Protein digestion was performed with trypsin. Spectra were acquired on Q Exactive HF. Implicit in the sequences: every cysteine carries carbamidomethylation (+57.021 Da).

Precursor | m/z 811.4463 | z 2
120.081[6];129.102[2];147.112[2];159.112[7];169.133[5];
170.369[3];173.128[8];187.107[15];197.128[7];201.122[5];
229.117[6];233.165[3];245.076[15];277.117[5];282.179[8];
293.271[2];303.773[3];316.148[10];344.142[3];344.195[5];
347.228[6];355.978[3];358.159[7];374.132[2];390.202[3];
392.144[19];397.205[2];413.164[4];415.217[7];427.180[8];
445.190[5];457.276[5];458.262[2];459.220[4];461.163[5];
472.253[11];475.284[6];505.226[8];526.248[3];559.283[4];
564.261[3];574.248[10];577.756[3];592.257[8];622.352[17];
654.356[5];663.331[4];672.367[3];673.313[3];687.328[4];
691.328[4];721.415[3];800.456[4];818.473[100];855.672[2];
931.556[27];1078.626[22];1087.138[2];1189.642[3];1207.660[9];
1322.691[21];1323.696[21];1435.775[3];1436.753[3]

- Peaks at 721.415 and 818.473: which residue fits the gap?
  The observed gap, 97.058, agrees with the residue mass of proline (P), 97.053.

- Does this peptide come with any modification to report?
  No modifications to list.

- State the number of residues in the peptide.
  The peptide is 14 residues long.

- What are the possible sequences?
  VSIDEFLPVFQSLK (prob. 99%)

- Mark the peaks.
  - 120.08: Imm-F
- 129.10: y1-H2O
- 147.11: y1
- 159.11: a2
- 169.13: PV-CO internal
- 173.13: SI-CO internal
- 187.11: b2
- 197.13: PV internal
- 201.12: SI internal
- 229.12: ID internal
- 245.08: DE internal
- 277.12: EF internal
- 282.18: b3-H2O
- 316.15: SID internal
- 344.20: PVF internal
- 347.23: y3
- 358.16: IDE internal
- 374.13: DEF-H2O internal
- 390.20: EFL internal
- 392.14: DEF internal
- 397.21: b4-H2O
- 415.22: b4
- 445.19: SIDE internal
- 457.28: y4-H2O
- 458.26: y4-NH3
- 472.25: PVFQ internal
- 475.28: y4
- 505.23: IDEF internal
- 526.25: b5-H2O
- 559.28: PVFQS internal
- 622.35: y5
- 663.33: a6
- 672.37: PVFQSL internal
- 673.31: b6-H2O
- 691.33: b6
- 721.42: y6
- 800.46: y7-H2O
- 818.47: y7
- 931.56: y8
- 1078.63: y9
- 1207.66: y10
- 1322.69: y11
- 1323.70: y11 iso1
- 1435.78: y12